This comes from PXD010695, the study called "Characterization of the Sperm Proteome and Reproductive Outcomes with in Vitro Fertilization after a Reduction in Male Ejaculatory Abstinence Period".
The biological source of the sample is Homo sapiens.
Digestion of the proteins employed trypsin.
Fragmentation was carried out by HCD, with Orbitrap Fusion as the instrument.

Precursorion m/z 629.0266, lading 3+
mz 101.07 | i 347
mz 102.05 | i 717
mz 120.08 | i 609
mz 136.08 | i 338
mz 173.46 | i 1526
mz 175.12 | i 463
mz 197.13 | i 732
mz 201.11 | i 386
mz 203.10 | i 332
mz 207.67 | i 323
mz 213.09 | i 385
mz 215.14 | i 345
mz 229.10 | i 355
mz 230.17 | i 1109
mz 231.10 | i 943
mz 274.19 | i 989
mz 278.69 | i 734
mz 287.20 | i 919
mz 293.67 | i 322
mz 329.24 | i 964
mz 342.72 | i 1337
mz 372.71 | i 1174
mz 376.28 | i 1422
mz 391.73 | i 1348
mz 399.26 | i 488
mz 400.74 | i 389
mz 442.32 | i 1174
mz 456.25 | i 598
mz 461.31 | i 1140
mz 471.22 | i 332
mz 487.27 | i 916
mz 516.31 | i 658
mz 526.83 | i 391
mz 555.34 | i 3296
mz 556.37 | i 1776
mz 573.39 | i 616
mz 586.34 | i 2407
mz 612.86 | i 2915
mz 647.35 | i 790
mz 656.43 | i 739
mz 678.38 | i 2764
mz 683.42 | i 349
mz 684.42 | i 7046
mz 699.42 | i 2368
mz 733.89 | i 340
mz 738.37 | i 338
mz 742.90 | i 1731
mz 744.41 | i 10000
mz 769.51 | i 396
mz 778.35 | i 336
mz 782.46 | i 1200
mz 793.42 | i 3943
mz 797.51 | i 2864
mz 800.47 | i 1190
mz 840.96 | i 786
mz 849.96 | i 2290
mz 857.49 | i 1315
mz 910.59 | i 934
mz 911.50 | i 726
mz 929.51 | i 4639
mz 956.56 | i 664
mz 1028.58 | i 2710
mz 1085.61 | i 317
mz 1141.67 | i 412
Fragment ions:
immonium Q	101.07
immonium E	102.05
y1	175.12
cleaved tag	230.17
y2	274.19
y6^2+	372.71
int(PMLE)	471.22
b2	487.27
y4	516.31
b3	586.34
y5	647.35
b4	699.42
y6	744.41
b5-18	782.46
b5	800.47
y7	857.49
b6-18	911.50
b6	929.51
y8	956.56
b7	1028.58
y9	1085.61
b8	1141.67
Ranked matches:
1. [TMT6plex]-QEVITEVIPMLEVR (prob. 99%)
Theoretical neutral mass: 1884.0593 Da | Intensity explained: 41% | Backbone bonds with an ion: 11 of 13 | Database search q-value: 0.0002 | Protein match: Syntaxin-binding protein 5 (STXBP5, Q5T5C0) | Location: 533-546 | Organism: Homo sapiens | Observed mass: 1884.058 Da | Order not fixed by the main ion series: Q1-E2, L11-E12